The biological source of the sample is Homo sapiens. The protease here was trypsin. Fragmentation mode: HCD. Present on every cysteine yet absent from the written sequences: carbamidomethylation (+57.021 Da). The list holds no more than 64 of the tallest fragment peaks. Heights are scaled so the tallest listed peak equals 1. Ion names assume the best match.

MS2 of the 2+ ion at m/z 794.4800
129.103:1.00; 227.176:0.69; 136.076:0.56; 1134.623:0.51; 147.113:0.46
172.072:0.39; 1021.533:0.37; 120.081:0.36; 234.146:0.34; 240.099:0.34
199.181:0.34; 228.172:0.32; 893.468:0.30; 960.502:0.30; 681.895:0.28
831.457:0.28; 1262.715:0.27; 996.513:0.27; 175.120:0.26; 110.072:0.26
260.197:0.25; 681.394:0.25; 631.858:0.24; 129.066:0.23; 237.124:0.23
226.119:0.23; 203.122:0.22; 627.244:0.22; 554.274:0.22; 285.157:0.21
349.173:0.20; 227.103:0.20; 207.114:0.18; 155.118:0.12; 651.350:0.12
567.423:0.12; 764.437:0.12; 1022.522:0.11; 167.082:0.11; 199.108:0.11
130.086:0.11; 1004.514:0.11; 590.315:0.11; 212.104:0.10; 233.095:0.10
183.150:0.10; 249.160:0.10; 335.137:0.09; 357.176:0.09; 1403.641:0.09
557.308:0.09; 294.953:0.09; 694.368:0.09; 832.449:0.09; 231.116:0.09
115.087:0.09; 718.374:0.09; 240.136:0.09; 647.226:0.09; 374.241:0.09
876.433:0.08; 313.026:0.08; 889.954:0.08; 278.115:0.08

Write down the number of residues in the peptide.
13 residues in total.

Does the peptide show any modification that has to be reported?
No.

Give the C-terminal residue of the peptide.
That is lysine (K).

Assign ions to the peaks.
129.103 y1-H2O+ | 130.086 y1-NH3+ | 136.076 Y immonium | 147.113 y1+ | 199.181 a2+ | 227.176 b2+ | 260.197 y2+ | 357.176 int(ELN) | 374.241 y3+ | 567.423 b5+ | 631.858 y10++ | 651.350 y5+ | 681.394 y11++ | 681.895 y11++ isotope | 764.437 y6+ | 893.468 y7+ | 1004.514 y8-NH3+ | 1021.533 y8+ | 1134.623 y9+ | 1262.715 y10+

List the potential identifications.
#1 LLVKLQELNYNLK - high, 99%

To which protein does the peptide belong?
Signal transducer and activator of transcription 1-alpha/beta (STAT1, P42224), residues 347 to 359.

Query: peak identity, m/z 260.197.
The peak at m/z 260.197 is the ion y2+, which here means the last 2 residues (LK), charge 1+.

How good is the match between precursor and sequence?
The calculated m/z is 794.4771, so the error is +3.7 ppm.